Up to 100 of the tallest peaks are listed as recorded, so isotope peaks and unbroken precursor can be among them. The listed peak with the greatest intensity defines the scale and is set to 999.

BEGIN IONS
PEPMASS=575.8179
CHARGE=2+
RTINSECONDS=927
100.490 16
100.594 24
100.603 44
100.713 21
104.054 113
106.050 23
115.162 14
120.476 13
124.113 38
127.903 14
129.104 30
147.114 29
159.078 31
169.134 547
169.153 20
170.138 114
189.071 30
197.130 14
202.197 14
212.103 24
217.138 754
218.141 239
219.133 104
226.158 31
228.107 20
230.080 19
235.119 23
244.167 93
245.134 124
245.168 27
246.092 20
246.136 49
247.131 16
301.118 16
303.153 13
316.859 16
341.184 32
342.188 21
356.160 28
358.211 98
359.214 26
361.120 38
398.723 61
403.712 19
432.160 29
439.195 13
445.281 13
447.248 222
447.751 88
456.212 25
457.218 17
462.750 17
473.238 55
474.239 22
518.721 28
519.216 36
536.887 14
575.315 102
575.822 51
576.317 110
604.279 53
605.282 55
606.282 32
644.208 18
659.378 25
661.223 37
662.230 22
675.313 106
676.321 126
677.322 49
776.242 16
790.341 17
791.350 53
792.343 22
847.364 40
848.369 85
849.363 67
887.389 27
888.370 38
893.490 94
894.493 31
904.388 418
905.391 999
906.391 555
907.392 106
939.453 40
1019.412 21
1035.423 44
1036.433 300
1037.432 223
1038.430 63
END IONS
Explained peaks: 147.11 y1, 445.28 y4, 659.38 y6, 398.72 y7^2, 893.49 y8, 447.25 y8^2, 159.08 b2, 129.10 y1-H2O, 575.82 prec^2, 447.75 y8^2+i, 894.49 y8+i
Proposed sequence: TGVPHDVLNAK
Probability: 0.90
Monoisotopic mass: 1149.6142 Da; Matched intensity: 9%; Bond coverage: 6 of 10; Measured neutral mass: 1149.621 Da; Residues whose order the peaks leave open: T1-G2, D6-V7, L8-A10
Probable co-eluting peptide: IMGGDAMDNPK (2+), giving 244.17 y2, 245.13 b2, 358.21 y3, 473.24 y4, 604.28 y5, 790.34 y7, 847.36 y8, 904.39 y9

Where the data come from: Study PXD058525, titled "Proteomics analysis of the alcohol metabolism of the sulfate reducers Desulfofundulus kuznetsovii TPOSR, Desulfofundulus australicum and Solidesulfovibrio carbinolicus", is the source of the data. Experimental condition: material: cells; genotype: wild type; treatment: electron donor: methanol; dose: 20 mM; medium: sulfate basal medium with cobalt and vitamin B12; time: mid-exponential phase. The proteins were cleaved with trypsin. Mass spectrometer: Orbitrap Exploris 480. Fragmentation method: HCD.